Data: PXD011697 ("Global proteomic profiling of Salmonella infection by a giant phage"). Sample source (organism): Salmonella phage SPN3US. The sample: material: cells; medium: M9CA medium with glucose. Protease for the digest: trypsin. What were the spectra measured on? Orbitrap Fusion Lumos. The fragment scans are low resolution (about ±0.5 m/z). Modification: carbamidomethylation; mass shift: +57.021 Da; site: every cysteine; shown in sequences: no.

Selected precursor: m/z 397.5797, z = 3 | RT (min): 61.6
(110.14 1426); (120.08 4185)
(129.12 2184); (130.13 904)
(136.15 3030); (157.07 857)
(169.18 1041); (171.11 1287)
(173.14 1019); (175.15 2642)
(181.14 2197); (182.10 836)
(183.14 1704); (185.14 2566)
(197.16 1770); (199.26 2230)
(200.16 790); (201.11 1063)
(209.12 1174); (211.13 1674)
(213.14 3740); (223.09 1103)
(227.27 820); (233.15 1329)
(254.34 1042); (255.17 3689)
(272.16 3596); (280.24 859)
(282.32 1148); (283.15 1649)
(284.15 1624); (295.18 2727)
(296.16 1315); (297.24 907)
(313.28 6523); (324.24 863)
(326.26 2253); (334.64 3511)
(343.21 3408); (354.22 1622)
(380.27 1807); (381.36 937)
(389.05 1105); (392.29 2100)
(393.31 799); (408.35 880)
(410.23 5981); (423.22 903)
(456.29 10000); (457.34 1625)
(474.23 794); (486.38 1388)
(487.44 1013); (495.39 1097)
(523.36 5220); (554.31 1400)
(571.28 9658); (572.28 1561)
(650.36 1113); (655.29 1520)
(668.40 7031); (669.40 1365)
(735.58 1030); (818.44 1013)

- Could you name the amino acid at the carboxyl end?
  Arginine [R].

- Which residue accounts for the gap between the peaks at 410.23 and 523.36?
  Measured gap 113.13 versus residue mass 113.08: a match to leucine or isoleucine (L/I).

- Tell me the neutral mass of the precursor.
  Computed: 1189.717 Da. Method: (m/z − 1.00728) × 3.

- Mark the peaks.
  y1-H2O or b3^2+ 157.07 | y1 175.15 | b2-NH3 183.14 | b2 200.16 | y2-NH3 255.17 | y2 272.16 | b3-H2O 295.18 | b3 313.28 | y6^2+ 334.64 | y3 343.21 | b4-H2O 392.29 | b4 410.23 | y4 456.29 | y4 13C 457.34 | b5 523.36 | y5-NH3 554.31 | y5 571.28 | y5 13C 572.28 | y6 668.40 | y6 13C 669.40

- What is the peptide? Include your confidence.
  KALPLPDLAPR (confidence 99%)

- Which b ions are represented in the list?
  b2, b3, b4 and b5.

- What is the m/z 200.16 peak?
  The peak at m/z 200.16 comes from b2, that is, the first 2 residues (KA), charge 1+.

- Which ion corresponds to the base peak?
  m/z 456.29 is identified as y4, representing the last 4 residues (LAPR), charge 1+.